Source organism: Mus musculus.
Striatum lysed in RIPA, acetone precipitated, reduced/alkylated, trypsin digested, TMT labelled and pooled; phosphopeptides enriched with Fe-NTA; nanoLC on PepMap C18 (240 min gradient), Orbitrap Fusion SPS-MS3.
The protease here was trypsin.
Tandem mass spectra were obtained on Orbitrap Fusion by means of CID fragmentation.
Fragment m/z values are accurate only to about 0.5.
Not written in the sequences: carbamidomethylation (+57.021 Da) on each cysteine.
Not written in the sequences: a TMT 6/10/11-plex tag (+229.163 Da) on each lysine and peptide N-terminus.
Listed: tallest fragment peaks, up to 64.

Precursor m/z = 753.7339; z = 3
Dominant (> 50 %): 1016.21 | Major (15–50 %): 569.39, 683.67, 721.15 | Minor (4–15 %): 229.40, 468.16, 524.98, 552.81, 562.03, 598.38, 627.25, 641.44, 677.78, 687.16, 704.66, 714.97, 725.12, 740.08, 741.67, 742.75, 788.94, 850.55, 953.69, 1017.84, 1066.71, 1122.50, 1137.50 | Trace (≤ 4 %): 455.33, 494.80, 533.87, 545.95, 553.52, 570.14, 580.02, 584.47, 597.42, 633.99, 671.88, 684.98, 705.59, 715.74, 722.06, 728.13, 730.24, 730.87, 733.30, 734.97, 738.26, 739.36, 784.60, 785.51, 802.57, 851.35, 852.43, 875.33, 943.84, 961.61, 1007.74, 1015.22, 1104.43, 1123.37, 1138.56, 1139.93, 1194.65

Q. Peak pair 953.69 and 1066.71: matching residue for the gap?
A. They sit 113.02 apart, and that matches leucine or isoleucine (L/I) (residue mass 113.08).

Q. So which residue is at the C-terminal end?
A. Leucine or isoleucine (L/I).

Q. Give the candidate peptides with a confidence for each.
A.
* TGMYVATLAGSQS(ph)PKPL (99%)

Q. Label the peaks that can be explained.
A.
y2 229.40
y4 683.67
y5 850.55
y8^2 562.03
y9^2 597.42
y11^2 704.66
b7 953.69
b8 1066.71
b9 1137.50
b10 1194.65
b15^2 1016.21
y6-NH3 961.61
b8-H2O^2 524.98
b9^2 or y3-NH3 569.39
p-H3PO4^3 721.15
y5+i 851.35
b9+i 1138.56

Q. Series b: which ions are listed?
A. b7, b8, b9, b10 and b15.

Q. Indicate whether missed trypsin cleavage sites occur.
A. None present.

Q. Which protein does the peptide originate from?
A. Sodium-dependent proline transporter (Slc6a7, Q6PGE7), residues 588 to 604.